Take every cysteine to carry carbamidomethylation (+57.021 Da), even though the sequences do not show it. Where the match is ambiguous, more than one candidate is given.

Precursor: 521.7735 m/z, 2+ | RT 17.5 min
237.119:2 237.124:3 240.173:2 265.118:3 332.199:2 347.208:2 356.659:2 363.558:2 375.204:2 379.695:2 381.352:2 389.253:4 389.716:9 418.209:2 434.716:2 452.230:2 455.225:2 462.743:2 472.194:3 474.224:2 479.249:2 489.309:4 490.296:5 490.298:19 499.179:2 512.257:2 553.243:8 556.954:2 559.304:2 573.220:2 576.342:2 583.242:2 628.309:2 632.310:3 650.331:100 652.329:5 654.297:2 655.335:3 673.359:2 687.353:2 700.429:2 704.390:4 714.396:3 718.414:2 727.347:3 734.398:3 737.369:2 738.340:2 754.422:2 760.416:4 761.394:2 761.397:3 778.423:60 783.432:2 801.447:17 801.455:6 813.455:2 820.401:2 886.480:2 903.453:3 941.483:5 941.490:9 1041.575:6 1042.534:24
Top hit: TYKCTITR - 99%
Modified residues: only the fixed ones
Monoisotopic mass: 1041.5277 Da
Precursor mass error: +4.5 ppm
Explained intensity: 66%
Bond coverage: 6 of 7
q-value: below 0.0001
From protein: DUF2147 domain-containing protein (D1631_06540, A0A3M7L9J9)
Location: 106-113
Observed mass: 1041.532 Da
Residues the ladder does not order: I6-T7
What each peak is: 650.33 y5; 778.42 y6; 1042.53 p; 490.30 y4; 941.49 y7; 389.72 y6++; 553.24 b4; 389.25 y3; 760.42 y6-H2O; 237.12 a2; 632.31 y5-H2O; 761.40 y6-NH3; 265.12 b2; 654.30 b5; 434.72 b7++; 462.74 y7-NH3++; 375.20 b3-H2O

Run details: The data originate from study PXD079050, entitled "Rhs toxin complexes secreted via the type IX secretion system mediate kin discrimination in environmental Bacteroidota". The analysed material came from Chryseobacterium nematophagum. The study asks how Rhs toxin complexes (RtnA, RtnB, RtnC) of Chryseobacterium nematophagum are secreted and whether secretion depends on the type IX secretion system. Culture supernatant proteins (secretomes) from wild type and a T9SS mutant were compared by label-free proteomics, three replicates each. Experimental condition: material: culture supernatant (secreted proteins); genotype: wild type; time: overnight culture; extract: TCA precipitation. Peptides were produced with trypsin as the protease. Data acquired on timsTOF HT.